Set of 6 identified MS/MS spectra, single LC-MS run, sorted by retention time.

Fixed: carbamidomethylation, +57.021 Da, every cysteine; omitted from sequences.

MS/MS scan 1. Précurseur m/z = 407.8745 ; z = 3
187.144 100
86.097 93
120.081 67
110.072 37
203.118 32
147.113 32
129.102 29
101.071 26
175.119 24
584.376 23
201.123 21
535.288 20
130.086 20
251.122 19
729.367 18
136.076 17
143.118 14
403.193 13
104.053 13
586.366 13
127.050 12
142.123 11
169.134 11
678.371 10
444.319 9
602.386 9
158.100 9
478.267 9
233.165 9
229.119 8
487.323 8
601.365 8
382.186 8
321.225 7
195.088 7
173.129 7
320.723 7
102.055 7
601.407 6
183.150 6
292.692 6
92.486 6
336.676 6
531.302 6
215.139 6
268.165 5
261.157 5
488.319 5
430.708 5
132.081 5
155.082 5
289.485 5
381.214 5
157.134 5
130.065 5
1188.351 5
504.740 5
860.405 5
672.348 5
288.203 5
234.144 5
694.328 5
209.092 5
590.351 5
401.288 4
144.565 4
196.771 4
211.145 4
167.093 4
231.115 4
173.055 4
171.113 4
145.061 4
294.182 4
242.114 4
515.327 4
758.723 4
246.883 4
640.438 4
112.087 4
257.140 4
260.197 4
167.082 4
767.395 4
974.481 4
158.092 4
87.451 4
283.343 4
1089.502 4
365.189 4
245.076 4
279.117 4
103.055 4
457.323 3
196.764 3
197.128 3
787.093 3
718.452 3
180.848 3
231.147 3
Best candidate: TIFMGHGPSFK - confident, 99%
Mass error: +0.4 ppm
Cleavages seen: 9 of 10
Peak identities:
147.113: y1
294.182: y2
381.214: y3
478.267: y4
535.288: y5
672.348: y6
336.676: y6^2
729.367: y7
365.189: y7^2
860.405: y8
430.708: y8^2
215.139: b2
129.102: y1-H2O
130.086: y1-NH3
197.128: b2-H2O
187.144: a2
155.082: internal-GP
167.093: internal-GH-CO
195.088: internal-GH
242.114: internal-GPS
251.122: internal-FM-CO
279.117: internal-FM
86.097: imm(L/I)
104.053: imm(M)
110.072: imm(H)
120.081: imm(F)

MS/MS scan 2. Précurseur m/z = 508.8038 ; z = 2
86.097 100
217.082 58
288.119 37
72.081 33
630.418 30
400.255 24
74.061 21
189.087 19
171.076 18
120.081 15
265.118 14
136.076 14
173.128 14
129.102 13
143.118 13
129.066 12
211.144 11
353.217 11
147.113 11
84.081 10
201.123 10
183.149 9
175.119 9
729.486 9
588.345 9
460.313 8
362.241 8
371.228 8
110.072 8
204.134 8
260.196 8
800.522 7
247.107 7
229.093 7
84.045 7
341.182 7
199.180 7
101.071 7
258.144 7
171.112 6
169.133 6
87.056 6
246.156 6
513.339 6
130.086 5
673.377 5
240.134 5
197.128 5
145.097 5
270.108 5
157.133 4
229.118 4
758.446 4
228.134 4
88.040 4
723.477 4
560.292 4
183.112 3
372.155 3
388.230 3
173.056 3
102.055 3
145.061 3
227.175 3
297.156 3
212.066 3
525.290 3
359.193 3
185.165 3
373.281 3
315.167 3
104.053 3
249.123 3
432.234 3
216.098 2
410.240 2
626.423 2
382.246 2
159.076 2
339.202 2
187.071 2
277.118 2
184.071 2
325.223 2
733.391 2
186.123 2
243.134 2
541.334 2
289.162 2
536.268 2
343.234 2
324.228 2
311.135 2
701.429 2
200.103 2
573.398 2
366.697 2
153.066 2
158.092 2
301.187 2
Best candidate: TDAVGISLIK - confident, 99%
Mass error: +1.7 ppm
Cleavages seen: 8 of 9
Organism: Dicentrarchus labrax
Peak identities:
147.113: y1
260.196: y2
373.281: y3
460.313: y4
573.398: y5
630.418: y6
729.486: y7
800.522: y8
217.082: b2
288.119: b3
129.102: y1-H2O
130.086: y1-NH3
270.108: b3-H2O
74.061: a1
189.087: a2
143.118: internal-AV-CO
159.076: internal-DA-CO
171.112: internal-AV
173.128: internal-IS-CO
183.112: internal-IS-H2O
187.071: internal-DA
199.180: internal-LI-CO
201.123: internal-IS
227.175: internal-LI
228.134: internal-AVG
240.134: internal-GIS-H2O
258.144: internal-GIS
371.228: internal-GISL
72.081: imm(V)
84.081: imm(K-NH3)
86.097: imm(L/I)
88.040: imm(D)

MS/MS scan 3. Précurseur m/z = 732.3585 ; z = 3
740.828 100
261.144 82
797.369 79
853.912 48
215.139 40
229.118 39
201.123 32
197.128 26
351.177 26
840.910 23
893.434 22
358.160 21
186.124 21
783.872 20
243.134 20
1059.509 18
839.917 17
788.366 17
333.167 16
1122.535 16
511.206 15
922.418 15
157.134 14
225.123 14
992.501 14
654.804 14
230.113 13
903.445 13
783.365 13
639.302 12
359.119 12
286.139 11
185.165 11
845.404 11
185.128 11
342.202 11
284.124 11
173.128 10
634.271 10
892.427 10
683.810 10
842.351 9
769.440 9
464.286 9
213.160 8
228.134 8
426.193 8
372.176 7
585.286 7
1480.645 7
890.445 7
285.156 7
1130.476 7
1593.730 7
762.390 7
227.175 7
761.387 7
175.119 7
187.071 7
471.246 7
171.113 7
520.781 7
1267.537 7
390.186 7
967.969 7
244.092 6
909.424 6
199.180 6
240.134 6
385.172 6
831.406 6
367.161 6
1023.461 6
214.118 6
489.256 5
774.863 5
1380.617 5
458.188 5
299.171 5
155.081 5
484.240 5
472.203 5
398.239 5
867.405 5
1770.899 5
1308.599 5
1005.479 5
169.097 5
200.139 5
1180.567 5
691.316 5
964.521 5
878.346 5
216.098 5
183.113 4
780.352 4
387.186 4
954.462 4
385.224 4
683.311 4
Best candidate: NVHCKPGETVGEGDLLVELE - confident, 99%
Mass error: -1.8 ppm
Cleavages seen: 14 of 19
Organism: Dicentrarchus labrax
Peak identities:
261.144: y2
390.186: y3
489.256: y4
214.118: b2
351.177: b3
511.206: b4
639.302: b5
922.418: b8
1023.461: b9
1122.535: b10
1308.599: b12
654.804: b12^2
683.311: b13^2
1480.645: b14
740.828: b14^2
1593.730: b15
797.369: b15^2
853.912: b16^2
903.445: b17^2
967.969: b18^2
243.134: y2-H2O
372.176: y3-H2O
471.246: y4-H2O
333.167: b3-H2O
788.366: b15-H2O^2
845.404: b16-NH3^2
186.124: a2
155.081: internal-PG
173.128: internal-TV-CO
183.113: internal-TV-H2O
185.165: internal-LV-CO
187.071: internal-GE
199.180: internal-LL-CO
201.123: internal-TV
213.160: internal-LV
227.175: internal-LL
229.118: internal-DL
244.092: internal-GEG
284.124: internal-PGE
286.139: internal-VGE
342.202: internal-DLL
359.119: internal-GEGD
385.172: internal-PGET
387.186: internal-GETV
426.193: internal-HCK
484.240: internal-PGETV

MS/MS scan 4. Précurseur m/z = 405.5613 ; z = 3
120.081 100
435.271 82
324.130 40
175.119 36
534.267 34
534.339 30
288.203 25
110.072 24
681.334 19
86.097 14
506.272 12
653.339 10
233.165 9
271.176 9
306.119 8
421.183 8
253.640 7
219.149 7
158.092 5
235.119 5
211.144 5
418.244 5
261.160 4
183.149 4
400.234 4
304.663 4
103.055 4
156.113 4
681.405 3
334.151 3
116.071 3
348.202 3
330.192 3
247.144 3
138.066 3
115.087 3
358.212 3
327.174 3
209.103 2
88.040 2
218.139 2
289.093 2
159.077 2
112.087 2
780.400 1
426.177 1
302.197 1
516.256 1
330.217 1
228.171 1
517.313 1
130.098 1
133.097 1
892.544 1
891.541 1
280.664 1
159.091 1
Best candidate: DAHPLFVFLR - confident, 99%
Mass error: +1.1 ppm
Cleavages seen: 7 of 9
Organism: Dicentrarchus labrax
Peak identities:
175.119: y1
288.203: y2
435.271: y3
218.139: y3^2
534.339: y4
681.405: y5
891.541: y7
324.130: b3
421.183: b4
534.267: b5
681.334: b6
780.400: b7
158.092: y1-NH3
271.176: y2-NH3
418.244: y3-NH3
517.313: y4-NH3
306.119: b3-H2O
516.256: b5-H2O
88.040: a1
159.077: a2
506.272: a5
653.339: a6
183.149: internal-PL-CO
209.103: internal-AH
211.144: internal-PL
219.149: internal-FV-CO
233.165: internal-LF-CO
235.119: internal-HP
247.144: internal-FV
261.160: internal-LF
348.202: internal-HPL
358.212: internal-PLF
86.097: imm(L/I)
110.072: imm(H)
112.087: imm(R-NH3)
120.081: imm(F)
892.544: y7+i

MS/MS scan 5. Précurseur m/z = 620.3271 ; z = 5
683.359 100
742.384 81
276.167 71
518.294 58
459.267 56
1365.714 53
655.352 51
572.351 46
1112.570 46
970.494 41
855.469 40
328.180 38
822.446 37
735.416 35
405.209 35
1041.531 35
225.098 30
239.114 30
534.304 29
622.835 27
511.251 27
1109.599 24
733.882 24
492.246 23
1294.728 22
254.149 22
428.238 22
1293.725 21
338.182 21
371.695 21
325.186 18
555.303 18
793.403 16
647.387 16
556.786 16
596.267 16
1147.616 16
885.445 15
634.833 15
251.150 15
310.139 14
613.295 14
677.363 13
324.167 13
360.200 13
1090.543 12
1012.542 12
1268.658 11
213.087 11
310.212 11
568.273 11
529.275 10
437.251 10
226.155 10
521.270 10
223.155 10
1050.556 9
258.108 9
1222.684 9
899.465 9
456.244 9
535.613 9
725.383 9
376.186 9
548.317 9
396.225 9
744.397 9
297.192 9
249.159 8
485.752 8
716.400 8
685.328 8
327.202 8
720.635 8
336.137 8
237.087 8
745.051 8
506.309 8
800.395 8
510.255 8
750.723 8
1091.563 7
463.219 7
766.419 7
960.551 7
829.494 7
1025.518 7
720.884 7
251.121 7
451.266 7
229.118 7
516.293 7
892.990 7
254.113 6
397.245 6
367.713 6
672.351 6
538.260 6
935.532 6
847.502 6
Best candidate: NSPLVSHLSLFDIAHTPGVAADLSHIETR - confident, 99%
Mass error: -0.0 ppm
Cleavages seen: 14 of 28
Organism: Dicentrarchus labrax
Peak identities:
276.167: y2
405.209: y3
518.294: y4
655.352: y5
328.180: y5^2
742.384: y6
371.695: y6^2
855.469: y7
428.238: y7^2
970.494: y8
485.752: y8^2
324.167: y8^3
1041.531: y9
521.270: y9^2
1112.570: y10
556.786: y10^2
1268.658: y12
634.833: y12^2
1365.714: y13
683.359: y13^2
733.882: y14^2
1025.518: y19^2
750.723: y21^3
793.403: y15-H2O^2
223.155: internal-HL-CO
225.098: internal-SH
229.118: internal-DI
239.114: internal-HT
251.150: internal-HL
254.149: internal-PGV
258.108: internal-AAD
310.212: internal-PLV
325.186: internal-PGVA
338.182: internal-SHL
376.186: internal-LFD
396.225: internal-PGVAA
397.245: internal-SPLV
437.251: internal-LVSH
451.266: internal-HLSL
463.219: internal-SLFD
511.251: internal-PGVAAD
534.304: internal-PLVSH
647.387: internal-PLVSHL

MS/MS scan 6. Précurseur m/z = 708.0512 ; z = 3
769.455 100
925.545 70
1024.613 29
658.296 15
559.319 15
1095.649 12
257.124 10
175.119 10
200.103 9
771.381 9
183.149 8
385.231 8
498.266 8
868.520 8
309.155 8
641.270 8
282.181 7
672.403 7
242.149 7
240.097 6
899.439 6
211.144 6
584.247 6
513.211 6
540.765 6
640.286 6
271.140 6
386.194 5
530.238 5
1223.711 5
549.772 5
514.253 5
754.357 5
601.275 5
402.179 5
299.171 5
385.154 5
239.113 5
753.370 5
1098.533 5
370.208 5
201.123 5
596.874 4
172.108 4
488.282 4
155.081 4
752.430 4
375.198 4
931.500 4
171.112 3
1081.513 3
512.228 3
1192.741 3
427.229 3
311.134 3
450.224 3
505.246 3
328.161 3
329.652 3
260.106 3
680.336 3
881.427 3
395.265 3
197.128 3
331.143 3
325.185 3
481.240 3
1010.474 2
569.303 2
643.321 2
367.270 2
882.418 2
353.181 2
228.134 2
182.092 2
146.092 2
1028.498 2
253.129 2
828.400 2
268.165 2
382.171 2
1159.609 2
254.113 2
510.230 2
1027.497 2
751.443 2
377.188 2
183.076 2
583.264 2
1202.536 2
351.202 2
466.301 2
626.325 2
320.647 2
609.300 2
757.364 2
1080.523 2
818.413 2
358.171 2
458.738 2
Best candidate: QAAMQAGLQQAVGVPLALAER - confident, 99%
Mass error: -2.2 ppm
Cleavages seen: 18 of 20
Organism: Dicentrarchus labrax
Peak identities:
175.119: y1
375.198: y3
488.282: y4
559.319: y5
672.403: y6
769.455: y7
385.231: y7^2
868.520: y8
925.545: y9
1024.613: y10
1095.649: y11
1223.711: y12
200.103: b2
271.140: b3
402.179: b4
530.238: b5
601.275: b6
658.296: b7
771.381: b8
899.439: b9
1027.497: b10
1098.533: b11
358.171: y3-NH3
751.443: y7-H2O
752.430: y7-NH3
182.092: b2-H2O
183.076: b2-NH3
253.129: b3-H2O
254.113: b3-NH3
385.154: b4-NH3
512.228: b5-H2O
513.211: b5-NH3
583.264: b6-H2O
584.247: b6-NH3
640.286: b7-H2O
641.270: b7-NH3
753.370: b8-H2O
754.357: b8-NH3
881.427: b9-H2O
882.418: b9-NH3
1010.474: b10-NH3
1080.523: b11-H2O
1081.513: b11-NH3
172.108: a2
171.112: internal-GL
183.149: internal-PL-CO
197.128: internal-VP
211.144: internal-PL
228.134: internal-AVG
242.149: internal-LQ
257.124: internal-QQ
260.106: internal-MQ
282.181: internal-PLA
299.171: internal-GLQ
328.161: internal-QQA
331.143: internal-AMQ
370.208: internal-LQQ
395.265: internal-PLAL
427.229: internal-GLQQ
466.301: internal-PLALA
1028.498: b10+i

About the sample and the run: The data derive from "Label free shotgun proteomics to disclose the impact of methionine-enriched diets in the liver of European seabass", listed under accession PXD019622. Species: Dicentrarchus labrax. Sample details: material: liver; time: 85 days of feeding. The sample was digested using trypsin. The spectra were recorded on Q Exactive.